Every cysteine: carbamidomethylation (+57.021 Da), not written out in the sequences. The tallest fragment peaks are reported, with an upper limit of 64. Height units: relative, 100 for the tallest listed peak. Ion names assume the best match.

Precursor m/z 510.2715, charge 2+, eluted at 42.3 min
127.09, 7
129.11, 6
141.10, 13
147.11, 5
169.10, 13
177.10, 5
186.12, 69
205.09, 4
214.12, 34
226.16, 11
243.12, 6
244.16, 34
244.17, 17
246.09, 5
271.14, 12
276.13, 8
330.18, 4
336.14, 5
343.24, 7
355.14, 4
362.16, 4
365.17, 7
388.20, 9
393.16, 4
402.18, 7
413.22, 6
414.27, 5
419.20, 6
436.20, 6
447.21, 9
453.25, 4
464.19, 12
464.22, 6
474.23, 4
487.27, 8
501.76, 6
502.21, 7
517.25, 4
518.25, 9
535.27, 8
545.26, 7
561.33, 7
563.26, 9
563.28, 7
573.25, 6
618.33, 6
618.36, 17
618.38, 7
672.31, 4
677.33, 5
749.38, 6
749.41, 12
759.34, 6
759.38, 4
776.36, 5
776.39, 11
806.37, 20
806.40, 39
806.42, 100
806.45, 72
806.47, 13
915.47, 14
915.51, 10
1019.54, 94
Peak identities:
y1 +K 147.11
y2 +P 244.16
y4 +AV 414.27
y5 +F 561.33
y6 +G 618.36
y7 +M 749.41
y8 +G 806.42
y9++ +V 453.25
b2 +NV 214.12
b3 +G 271.14
b4 +M 402.18
b8 776.39
y2-H2O 226.16
b8-NH3 759.34
a2 186.12
precursor-NH3++ 501.76
precursor 1019.54
int GMG 246.09
int GFA 276.13
int MGF 336.14
int GMGF 393.16
Peptide: NVGMGFAVPK
How sure: secure, 99%
Modifications: none
Calculated monoisotopic mass: 1018.5270 Da
Share of listed intensity explained: 52%
Bonds covered: 8 of 9
Neutral mass: 1018.528 Da

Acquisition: The protease used was trypsin.